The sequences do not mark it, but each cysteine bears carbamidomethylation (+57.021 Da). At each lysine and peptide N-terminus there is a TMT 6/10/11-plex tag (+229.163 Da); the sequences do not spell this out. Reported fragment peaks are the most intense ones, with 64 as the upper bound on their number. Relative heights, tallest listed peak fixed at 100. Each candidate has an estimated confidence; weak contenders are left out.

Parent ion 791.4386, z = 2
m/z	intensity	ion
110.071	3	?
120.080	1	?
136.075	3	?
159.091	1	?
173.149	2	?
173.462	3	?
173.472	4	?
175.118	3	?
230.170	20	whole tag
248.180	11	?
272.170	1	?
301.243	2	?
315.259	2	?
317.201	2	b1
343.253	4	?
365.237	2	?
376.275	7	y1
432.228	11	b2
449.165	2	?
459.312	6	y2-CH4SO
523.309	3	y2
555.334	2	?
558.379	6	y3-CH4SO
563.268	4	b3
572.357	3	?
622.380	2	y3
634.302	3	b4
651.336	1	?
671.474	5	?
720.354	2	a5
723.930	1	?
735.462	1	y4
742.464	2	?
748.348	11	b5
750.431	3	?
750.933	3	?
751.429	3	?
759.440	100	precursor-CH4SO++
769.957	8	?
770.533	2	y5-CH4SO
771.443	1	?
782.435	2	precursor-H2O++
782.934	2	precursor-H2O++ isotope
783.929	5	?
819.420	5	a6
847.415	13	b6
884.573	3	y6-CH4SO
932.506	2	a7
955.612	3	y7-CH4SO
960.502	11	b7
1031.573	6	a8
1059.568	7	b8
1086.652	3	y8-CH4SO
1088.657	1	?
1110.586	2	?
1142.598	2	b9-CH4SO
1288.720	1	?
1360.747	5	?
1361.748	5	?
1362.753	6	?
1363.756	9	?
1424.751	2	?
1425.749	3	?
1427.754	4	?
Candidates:
#1 SDMANVIVM(ox)K | 99%
Mods: oxidation on M9
Theoretical neutral mass: 1580.8672 Da
Share of listed intensity explained: 66%
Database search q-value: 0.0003
Protein match: 3-hydroxyisobutyryl-CoA hydrolase (CTHT_0061360, G0SFA5)
Residues: 117-126
Precursor neutral mass: 1580.863 Da
Stretches of unproven order: none

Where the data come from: The biological material was derived from Thermochaetoides thermophila. The sample: strain: CGMCC 3.17990; material: mycelium; medium: CCM medium; time: 3 days growth; temperature: 30, 50 and 55 °C mixed in one TMT set; fraction: 12. The peptides come from proteins digested with trypsin. Mass spectrometer: Q Exactive Plus. Fragmentation method: HCD.